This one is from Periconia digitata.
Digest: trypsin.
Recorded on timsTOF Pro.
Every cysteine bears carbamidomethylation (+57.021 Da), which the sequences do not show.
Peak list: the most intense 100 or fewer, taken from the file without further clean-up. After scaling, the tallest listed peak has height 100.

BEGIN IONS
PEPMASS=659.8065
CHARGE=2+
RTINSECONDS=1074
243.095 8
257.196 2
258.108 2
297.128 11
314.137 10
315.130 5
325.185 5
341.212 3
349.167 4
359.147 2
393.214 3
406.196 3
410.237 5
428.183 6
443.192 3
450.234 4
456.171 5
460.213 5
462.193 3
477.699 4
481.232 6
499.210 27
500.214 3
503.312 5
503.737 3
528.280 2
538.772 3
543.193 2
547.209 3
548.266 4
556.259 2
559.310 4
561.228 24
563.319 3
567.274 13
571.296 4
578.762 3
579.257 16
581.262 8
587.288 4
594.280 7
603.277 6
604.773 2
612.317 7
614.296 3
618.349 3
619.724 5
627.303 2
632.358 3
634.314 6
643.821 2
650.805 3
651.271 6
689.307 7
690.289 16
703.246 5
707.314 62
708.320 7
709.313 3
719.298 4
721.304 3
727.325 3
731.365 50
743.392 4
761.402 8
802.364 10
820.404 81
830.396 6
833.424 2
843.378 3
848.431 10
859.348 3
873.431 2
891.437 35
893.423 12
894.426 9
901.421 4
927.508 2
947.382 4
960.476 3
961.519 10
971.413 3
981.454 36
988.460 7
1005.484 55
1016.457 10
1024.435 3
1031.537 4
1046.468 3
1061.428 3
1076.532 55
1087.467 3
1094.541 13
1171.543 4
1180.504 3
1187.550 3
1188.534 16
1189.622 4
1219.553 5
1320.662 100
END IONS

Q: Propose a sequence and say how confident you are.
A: {"(ac)-AEANAIQETDSK": "99%"}

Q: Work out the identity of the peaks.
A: 349.17 (y3), 579.26 (y5), 707.31 (y6), 820.40 (y7), 891.44 (y8), 1005.48 (y9), 1076.53 (y10), 538.77 (y10++), 603.28 (y11++), 243.10 (b2), 314.14 (b3), 428.18 (b4), 499.21 (b5), 689.31 (y6-H2O), 690.29 (y6-NH3), 873.43 (y8-H2O), 988.46 (y9-NH3), 1187.55 (y11-H2O), 1188.53 (y11-NH3), 594.28 (b6-H2O), 650.81 (precursor-H2O++), 258.11 (int QE), 315.13 (int EAN), 500.21 (b5 13C), 708.32 (y6 13C)

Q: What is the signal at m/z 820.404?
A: m/z 820.404, ion y7, the last 7 residues (IQETDSK), charge 1+.

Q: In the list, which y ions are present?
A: y3, y5, y6, y7, y8, y9, y10 and y11.